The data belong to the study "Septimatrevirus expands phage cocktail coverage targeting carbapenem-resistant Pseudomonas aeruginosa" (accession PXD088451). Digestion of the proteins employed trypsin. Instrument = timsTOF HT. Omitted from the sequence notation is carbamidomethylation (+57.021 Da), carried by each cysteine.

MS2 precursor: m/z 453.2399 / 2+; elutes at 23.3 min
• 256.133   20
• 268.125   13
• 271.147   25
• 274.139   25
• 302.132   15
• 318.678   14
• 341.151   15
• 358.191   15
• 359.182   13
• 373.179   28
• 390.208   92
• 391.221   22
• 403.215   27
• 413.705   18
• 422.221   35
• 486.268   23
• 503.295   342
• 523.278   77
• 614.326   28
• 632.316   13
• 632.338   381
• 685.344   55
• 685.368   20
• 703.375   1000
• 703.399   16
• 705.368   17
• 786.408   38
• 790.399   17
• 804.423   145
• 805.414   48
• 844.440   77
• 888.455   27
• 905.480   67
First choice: TTAELQSR
Estimated probability: 99%
Formula: C36H64N12O15 | Theoretical neutral mass: 904.4614 Da | Matched intensity: 77% | Backbone bonds with an ion: 5 of 7 | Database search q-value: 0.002 | Neutral mass: 904.465 Da | Specificity: one end was not made by the enzyme
Matched peaks: 390.208 is y3, 503.295 is y4, 632.338 is y5, 703.375 is y6, 804.423 is y7, 274.139 is b3, 373.179 is y3-17, 486.268 is y4-17, 614.326 is y5-18, 685.368 is y6-18, 786.408 is y7-18, 256.133 is b3-18